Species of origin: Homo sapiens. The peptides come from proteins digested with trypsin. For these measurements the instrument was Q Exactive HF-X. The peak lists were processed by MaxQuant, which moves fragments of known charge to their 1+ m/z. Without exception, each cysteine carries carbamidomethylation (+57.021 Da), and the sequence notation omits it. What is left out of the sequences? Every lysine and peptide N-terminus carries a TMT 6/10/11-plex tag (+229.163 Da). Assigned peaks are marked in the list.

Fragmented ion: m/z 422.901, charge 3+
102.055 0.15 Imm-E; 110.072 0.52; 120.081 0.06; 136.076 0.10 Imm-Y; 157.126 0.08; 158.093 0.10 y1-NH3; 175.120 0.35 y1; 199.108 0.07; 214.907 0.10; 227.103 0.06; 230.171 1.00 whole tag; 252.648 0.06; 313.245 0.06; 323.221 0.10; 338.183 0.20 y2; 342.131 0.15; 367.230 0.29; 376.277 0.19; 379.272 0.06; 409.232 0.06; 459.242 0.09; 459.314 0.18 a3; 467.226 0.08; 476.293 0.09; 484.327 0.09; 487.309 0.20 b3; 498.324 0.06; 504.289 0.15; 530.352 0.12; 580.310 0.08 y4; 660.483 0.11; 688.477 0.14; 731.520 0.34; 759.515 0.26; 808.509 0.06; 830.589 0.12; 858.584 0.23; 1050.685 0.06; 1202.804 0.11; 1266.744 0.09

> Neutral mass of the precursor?
Using (m/z − 1.00728) × 3, the mass is 1265.681 Da.

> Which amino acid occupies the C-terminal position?
Arginine, written R.

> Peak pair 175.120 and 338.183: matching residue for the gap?
The spacing comes out at 163.063. That corresponds to tyrosine (Y), residue mass 163.063.

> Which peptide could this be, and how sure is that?
VGTAEELYR
Confidence: 85%
Also possible: ELGGTLEYR - 10%
More than one peptide fits the precursor and some of the fragments.

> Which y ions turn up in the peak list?
y1, y2 and y4.

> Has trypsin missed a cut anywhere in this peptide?
Zero missed sites.

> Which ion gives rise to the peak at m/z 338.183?
m/z 338.183 is y2: the last 2 residues (YR), charge 1+.

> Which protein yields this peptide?
Coronin-1B (CORO1B, Q9BR76), residues 162 to 170.